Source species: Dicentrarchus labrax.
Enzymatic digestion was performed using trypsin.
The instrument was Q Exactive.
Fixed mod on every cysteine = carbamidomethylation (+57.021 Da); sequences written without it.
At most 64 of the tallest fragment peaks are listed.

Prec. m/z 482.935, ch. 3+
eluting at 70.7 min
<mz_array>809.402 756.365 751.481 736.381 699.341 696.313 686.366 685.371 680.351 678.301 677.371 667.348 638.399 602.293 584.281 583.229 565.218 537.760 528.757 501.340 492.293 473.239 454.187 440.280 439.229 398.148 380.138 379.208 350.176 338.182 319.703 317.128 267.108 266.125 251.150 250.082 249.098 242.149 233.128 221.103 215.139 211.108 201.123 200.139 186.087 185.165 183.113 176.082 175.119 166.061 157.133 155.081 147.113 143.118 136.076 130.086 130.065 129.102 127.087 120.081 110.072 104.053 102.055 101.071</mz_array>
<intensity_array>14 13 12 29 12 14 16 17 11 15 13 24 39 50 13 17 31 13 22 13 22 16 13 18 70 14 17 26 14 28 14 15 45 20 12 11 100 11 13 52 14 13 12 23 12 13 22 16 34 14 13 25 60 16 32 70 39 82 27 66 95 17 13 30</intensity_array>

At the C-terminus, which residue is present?
Lysine (K).

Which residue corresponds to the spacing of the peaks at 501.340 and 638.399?
The separation is 137.059, consistent with histidine (H) at residue mass 137.059.

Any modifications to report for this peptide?
None to report.

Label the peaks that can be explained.
m/z 101.071: imm Q
m/z 102.055: a1
m/z 104.053: imm M
m/z 110.072: imm H
m/z 129.102: y1-H2O
m/z 130.086: y1-NH3
m/z 147.113: y1
m/z 249.098: b2-H2O
m/z 267.108: b2
m/z 317.128: internal-MGQ
m/z 319.703: y5++
m/z 379.208: internal-LHQ
m/z 380.138: b3-H2O
m/z 398.148: b3
m/z 454.187: internal-HMGQ
m/z 492.293: internal-QLLH
m/z 501.340: y4
m/z 528.757: b9-H2O++
m/z 537.760: b9++
m/z 565.218: b5-H2O
m/z 583.229: b5
m/z 638.399: y5
m/z 678.301: b6-H2O
m/z 696.313: b6
m/z 751.481: y6
m/z 809.402: b7

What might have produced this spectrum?
EHMGQLLHQLIK (high, 99%)

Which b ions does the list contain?
b2, b3, b5, b6, b7 and b9.

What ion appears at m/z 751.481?
The signal at m/z 751.481 is annotated y6: the last 6 residues (LHQLIK), charge 1+.

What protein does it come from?
Eukaryotic translation initiation factor 4 gamma 1 (LOC127362551, A0A8C4GW41), residues 1563 to 1574.

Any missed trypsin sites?
Count: 0.